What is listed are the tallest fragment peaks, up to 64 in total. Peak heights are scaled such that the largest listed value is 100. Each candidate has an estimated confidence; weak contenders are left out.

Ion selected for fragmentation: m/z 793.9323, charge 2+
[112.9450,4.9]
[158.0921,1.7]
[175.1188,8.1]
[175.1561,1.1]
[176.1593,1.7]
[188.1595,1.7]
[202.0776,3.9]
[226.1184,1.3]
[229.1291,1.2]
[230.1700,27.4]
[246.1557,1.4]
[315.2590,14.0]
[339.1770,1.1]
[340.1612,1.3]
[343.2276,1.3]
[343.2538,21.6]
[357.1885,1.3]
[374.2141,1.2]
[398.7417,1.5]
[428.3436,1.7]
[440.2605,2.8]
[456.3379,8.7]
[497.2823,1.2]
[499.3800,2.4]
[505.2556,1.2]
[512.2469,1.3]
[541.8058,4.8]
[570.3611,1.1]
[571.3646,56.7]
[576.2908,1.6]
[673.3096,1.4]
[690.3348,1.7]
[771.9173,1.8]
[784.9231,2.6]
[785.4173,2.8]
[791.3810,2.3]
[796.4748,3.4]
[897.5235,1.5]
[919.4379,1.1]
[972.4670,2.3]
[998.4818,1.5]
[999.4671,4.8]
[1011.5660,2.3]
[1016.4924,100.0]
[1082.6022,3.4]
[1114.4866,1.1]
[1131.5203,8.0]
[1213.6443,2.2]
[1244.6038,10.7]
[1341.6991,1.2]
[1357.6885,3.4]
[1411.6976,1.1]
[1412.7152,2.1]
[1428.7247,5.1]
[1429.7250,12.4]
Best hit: (tmt)-IIDPQTNAMQAR
Assignment confidence: almost certain, 99%
Mods: a TMT 6/10/11-plex tag on the N-terminus; Calculated mass: 1585.8449 Da; Precursor error: +3.2 ppm; Matched intensity: 84%; Bond coverage: 11 of 11; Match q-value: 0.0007
Assigned peaks:
* 175.1188 = y1 +R
* 246.1557 = y2 +A
* 374.2141 = y3 +Q
* 505.2556 = y4 +M
* 576.2908 = y5 +A
* 690.3348 = y6 +N
* 791.3810 = y7 +T
* 919.4379 = y8 +Q
* 1016.4924 = y9 +P
* 1131.5203 = y10 +D
* 1244.6038 = y11 +I
* 343.2538 = b1 +(tmt)-I
* 456.3379 = b2 +I
* 571.3646 = b3 +D
* 796.4748 = b5 +PQ
* 897.5235 = b6 +T
* 1011.5660 = b7 +N
* 1082.6022 = b8 +A
* 1213.6443 = b9 +M
* 1341.6991 = b10 +Q
* 158.0921 = y1-NH3
* 229.1291 = y2-NH3
* 357.1885 = y3-NH3
* 673.3096 = y6-NH3
* 998.4818 = y9-H2O
* 999.4671 = y9-NH3
* 1114.4866 = y10-NH3
* 315.2590 = a1
* 428.3436 = a2
* 784.9231 = parent-H2O++
* 785.4173 = parent-NH3++
* 226.1184 = int(PQ)
* 512.2469 = int(PQTNA)
* 230.1700 = whole tag

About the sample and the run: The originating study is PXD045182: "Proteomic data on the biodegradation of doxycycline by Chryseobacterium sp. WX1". Taxonomy: Chryseobacterium sp. P567. Sample conditions: strain: WX1; material: cells; time: 24 h; medium: doxycycline degradation medium. Peptides were produced with trypsin as the protease. Acquisition details: instrument Orbitrap Exploris 480, fragmentation HCD.